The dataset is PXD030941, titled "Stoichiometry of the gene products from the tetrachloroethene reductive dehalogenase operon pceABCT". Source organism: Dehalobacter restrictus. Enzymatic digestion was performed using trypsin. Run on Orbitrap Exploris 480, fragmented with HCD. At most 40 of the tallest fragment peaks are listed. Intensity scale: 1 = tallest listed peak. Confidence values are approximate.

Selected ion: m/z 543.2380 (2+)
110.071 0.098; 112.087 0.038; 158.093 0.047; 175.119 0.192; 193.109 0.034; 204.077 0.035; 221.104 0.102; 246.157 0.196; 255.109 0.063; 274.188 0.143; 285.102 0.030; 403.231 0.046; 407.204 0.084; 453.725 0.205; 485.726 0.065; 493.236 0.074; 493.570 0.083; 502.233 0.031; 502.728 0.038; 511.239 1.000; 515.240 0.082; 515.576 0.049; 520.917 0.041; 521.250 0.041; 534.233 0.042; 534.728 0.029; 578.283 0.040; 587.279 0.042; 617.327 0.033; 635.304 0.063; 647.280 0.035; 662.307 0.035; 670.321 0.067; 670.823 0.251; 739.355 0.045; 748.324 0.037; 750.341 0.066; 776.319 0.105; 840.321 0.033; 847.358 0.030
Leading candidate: DRYM(+15.99)EEAR (prob. 90%)
Modifications: oxidation on M4
Molecular formula: C43H68N14O17S
Monoisotopic mass: 1084.4608 Da
Species: Dehalobacter restrictus
Precursor neutral mass: 1084.461 Da
Marked peaks:
110.071 0.098 [?]; 112.087 0.038 [R-NH3 immonium]; 158.093 0.047 [y1-NH3]; 175.119 0.192 [y1]; 193.109 0.034 [?]; 204.077 0.035 [?]; 221.104 0.102 [?]; 246.157 0.196 [y2]; 255.109 0.063 [b2-NH3]; 274.188 0.143 [?]; 285.102 0.030 [?]; 403.231 0.046 [?]; 407.204 0.084 [a3]; 453.725 0.205 [y7-CH4SO^2]; 485.726 0.065 [y7^2]; 493.236 0.074 [?]; 493.570 0.083 [?]; 502.233 0.031 [?]; 502.728 0.038 [?]; 511.239 1.000 [p-CH4SO^2]; 515.240 0.082 [?]; 515.576 0.049 [?]; 520.917 0.041 [?]; 521.250 0.041 [?]; 534.233 0.042 [p-H2O^2]; 534.728 0.029 [p-NH3^2]; 578.283 0.040 [?]; 587.279 0.042 [y5-CH4SO]; 617.327 0.033 [?]; 635.304 0.063 [?]; 647.280 0.035 [b5-CH4SO]; 662.307 0.035 [?]; 670.321 0.067 [?]; 670.823 0.251 [?]; 739.355 0.045 [?]; 748.324 0.037 [?]; 750.341 0.066 [y6-CH4SO]; 776.319 0.105 [b6-CH4SO]; 840.321 0.033 [b6]; 847.358 0.030 [b7-CH4SO]